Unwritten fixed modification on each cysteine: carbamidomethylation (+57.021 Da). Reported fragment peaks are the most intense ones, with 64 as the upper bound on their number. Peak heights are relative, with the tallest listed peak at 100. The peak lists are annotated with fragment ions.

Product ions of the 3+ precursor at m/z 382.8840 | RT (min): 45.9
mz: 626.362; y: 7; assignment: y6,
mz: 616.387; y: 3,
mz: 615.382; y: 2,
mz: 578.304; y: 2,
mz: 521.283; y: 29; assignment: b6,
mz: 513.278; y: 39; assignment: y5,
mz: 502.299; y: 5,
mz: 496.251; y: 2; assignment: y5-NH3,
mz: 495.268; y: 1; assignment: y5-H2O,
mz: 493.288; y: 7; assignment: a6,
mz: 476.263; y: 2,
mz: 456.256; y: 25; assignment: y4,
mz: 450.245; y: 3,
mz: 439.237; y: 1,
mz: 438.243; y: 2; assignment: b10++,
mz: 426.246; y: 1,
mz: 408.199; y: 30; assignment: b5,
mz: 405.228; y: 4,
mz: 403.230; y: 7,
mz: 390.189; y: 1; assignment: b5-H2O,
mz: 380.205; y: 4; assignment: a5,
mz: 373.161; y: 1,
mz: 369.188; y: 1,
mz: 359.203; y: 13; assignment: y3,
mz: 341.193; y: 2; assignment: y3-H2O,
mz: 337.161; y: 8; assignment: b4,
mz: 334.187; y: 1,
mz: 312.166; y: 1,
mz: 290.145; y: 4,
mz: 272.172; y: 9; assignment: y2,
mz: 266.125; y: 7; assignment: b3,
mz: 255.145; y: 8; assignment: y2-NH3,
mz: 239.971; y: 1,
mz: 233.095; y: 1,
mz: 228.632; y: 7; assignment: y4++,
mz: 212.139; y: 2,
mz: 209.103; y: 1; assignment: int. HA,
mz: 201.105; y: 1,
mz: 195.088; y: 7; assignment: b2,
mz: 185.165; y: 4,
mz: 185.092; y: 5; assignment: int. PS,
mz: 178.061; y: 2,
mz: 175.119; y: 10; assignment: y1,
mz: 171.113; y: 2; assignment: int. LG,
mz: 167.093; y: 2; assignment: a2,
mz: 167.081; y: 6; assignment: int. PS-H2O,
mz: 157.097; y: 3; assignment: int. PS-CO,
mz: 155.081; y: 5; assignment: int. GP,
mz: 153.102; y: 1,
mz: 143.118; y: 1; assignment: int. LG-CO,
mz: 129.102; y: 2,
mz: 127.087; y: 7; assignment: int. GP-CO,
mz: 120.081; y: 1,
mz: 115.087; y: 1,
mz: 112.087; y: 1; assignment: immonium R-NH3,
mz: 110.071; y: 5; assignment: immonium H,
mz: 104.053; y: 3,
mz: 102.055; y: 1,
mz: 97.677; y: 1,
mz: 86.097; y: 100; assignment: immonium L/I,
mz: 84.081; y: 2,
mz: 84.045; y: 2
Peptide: GHAAAILGPSPR
Probability: 0.99
Other contenders: none close
Mods: none; Theoretical neutral mass: 1145.6305 Da; Precursor mass error: -0.3 ppm; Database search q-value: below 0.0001; Protein: Uncharacterized protein (LtaPh_3437000, A0A640KTJ0); Location: 40-51; Protein's organism: Leishmania tarentolae; Precursor neutral mass: 1145.630 Da

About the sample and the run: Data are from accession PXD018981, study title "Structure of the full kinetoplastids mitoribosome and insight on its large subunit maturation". The study covers Leishmania tarentolae and Trypanosoma cruzi cruzi. For digestion, trypsin was used. The mass spectrometer used was Q Exactive, with HCD as the fragmentation method.